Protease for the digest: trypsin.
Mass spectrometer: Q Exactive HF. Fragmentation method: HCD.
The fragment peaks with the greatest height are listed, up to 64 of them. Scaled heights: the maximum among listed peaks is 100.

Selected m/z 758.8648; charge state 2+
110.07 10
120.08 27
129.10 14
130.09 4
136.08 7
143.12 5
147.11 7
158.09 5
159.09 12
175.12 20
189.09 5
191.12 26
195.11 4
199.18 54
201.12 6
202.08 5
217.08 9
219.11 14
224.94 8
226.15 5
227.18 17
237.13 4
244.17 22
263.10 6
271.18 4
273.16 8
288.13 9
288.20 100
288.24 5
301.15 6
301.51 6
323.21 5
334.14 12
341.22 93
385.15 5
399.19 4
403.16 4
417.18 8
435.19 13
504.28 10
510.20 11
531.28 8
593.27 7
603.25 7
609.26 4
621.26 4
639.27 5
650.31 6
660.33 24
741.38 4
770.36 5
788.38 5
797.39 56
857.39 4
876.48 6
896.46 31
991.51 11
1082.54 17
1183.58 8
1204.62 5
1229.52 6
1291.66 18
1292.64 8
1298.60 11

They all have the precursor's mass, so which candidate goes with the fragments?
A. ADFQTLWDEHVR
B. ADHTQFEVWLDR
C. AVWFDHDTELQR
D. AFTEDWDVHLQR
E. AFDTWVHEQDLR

AFDTWVHEQDLR (E).

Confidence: 99%
Assignments:
y1: 175.12
y2: 288.20
y4: 531.28
y5: 660.33
y6: 797.39
y6^2: 399.19
y7: 896.46
y8: 1082.54
y9: 1183.58
y10: 1298.60
b2: 219.11
b3: 334.14
b4: 435.19
b5: 621.26
b7: 857.39
b10: 1229.52
y1-17: 158.09
y2-17: 271.18
b4-18: 417.18
b5-18: 603.25
a2: 191.12
a5: 593.27
internal-DT-28: 189.09
internal-DT: 217.08
internal-VH: 237.13
internal-FD: 263.10
internal-TW: 288.13
internal-DTW-18: 385.15
internal-DTW: 403.16
internal-HEQD: 510.20
imm H: 110.07
imm F: 120.08
imm W: 159.09
Another precursor seems to contribute: ILSGGVDSTALYPPK, 2+, precursor 759.41. Ions: y1 147.11, b2 227.18, y2 244.17, y3 341.22, y4 504.28, y8 876.48, y9 991.51, y12 1204.62, y13 1291.66